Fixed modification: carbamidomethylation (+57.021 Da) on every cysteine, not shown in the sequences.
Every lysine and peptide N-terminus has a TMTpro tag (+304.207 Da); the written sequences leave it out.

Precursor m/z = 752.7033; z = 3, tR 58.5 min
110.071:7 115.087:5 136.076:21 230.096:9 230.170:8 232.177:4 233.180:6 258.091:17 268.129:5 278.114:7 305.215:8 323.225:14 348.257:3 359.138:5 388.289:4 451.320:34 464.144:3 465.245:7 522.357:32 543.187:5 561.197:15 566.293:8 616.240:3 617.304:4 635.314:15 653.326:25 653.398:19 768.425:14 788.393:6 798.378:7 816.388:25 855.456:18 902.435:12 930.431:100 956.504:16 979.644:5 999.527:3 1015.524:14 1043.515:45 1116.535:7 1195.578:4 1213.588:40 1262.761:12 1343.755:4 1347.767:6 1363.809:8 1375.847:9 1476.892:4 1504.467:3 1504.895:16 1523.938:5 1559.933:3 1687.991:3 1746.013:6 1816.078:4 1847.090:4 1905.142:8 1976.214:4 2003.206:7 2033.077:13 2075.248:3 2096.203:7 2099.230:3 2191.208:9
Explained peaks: imm Y (136.076); int PC-CO (230.096); int PC (258.091); int YN (278.114); whole tag (305.215); int PCT (359.138); y1 (451.320); int CTSD (464.144); b1 (465.245); y2 (522.357); int PCTSD (561.197); b2 (566.293); b3-H2O (635.314); b3 (653.326); y3 (653.398); y4 (768.425); a4 (788.393); b4-H2O (798.378); b4 (816.388); y5 (855.456); a5 (902.435); b5 (930.431); y6 (956.504); a6 (1015.524); b6 (1043.515); y7 (1116.535); y8-H2O (1195.578); y8 (1213.588)
Putative peptide: CTSYNIPCTSDMAK (firm, 99%)
Modifications: only the fixed ones
Precursor mass error: -0.0 ppm
Explained intensity: 71%
Bonds covered: 13 of 13
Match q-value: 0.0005
From protein: SEC24 homolog C, COPII coat complex component (Sec24c, A0A0G2K626)
Organism: Rattus norvegicus
Order not fixed by the main ion series: none

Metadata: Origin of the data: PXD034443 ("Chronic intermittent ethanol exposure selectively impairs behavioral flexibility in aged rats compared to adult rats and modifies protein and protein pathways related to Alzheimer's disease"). The sample material stems from Rattus norvegicus. Sample conditions: material: hippocampus; time: aged (70 weeks old at start); tmt mix: ethanol gavage and water gavage rats; fraction: 2. Protease used: trypsin. The data come from Q Exactive HF.